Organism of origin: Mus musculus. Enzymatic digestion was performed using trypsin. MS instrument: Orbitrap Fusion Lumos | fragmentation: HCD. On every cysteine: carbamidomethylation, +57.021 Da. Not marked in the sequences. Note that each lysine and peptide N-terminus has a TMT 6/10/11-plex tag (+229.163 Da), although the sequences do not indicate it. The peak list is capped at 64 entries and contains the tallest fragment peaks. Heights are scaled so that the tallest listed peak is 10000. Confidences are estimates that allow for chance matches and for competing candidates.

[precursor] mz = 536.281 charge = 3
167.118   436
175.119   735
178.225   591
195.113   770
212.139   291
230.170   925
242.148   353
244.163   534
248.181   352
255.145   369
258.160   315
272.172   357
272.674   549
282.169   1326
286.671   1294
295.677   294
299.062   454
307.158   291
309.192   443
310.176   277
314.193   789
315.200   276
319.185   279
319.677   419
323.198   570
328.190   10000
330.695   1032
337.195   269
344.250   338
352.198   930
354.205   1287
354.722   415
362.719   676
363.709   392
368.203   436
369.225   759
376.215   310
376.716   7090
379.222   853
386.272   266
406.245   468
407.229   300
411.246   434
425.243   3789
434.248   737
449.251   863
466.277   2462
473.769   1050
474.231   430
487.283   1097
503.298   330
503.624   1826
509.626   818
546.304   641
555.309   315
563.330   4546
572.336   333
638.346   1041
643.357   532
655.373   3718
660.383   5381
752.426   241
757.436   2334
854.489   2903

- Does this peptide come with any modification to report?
  Yes, the following: phosphorylation on T4.

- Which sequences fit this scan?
  - REGT(ph)PPPPPPPR - confident, 99%

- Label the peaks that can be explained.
  328.190 [b4-98(2+)], 376.716 [b5-98(2+)], 660.383 [y6], 563.330 [y5], 425.243 [b6-98(2+)], 655.373 [b4-98], 854.489 [y8], 466.277 [y4], 757.436 [y7], 503.624 [parent-98(3+)], 282.169 [y5(2+)], 286.671 [b3(2+)], 473.769 [b7-98(2+)], 330.695 [y6(2+)], 352.198 [y3-17], 230.170 [intact tag], 449.251 [y4-17], 379.222 [y7(2+)], 195.113 [internal-PP], 369.225 [y3], 175.119 [y1], 546.304 [y5-17], 643.357 [y6-17], 167.118 [internal-PP-28], 474.231 [b6(2+)], 255.145 [y2-17], 272.172 [y2], 572.336 [b3], 258.160 [b2(2+)], 555.309 [b3-17], 386.272 [b1], 752.426 [b5-98]

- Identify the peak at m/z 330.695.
  That's y6(2+) at m/z 330.695, in other words the last 6 residues (PPPPPR), charge 2+.

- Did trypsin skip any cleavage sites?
  1 missed, following R1.

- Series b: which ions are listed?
  b1, b2, b3 and b6.

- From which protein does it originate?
  Nuclear receptor corepressor 2 (Ncor2, Q9WU42), residues 1347 to 1358.